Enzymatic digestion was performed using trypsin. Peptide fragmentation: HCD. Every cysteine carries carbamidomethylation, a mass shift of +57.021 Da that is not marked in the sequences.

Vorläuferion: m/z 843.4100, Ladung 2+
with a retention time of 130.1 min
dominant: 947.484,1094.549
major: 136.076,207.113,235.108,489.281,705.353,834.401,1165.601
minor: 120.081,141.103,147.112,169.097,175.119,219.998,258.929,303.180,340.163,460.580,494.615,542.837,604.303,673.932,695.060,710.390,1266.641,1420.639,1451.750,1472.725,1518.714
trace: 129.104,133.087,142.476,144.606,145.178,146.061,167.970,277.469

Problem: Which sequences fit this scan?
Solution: AYANTAFLETDSVQR
Confidence: almost certain, 99%

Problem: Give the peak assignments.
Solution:
1094.55 y9
947.48 y8
207.11 a2
834.40 y7
1165.60 y10
705.35 y6
235.11 b2
489.28 y4
136.08 imm Y
1266.64 y11
175.12 y1
120.08 imm F
604.30 y5
303.18 y2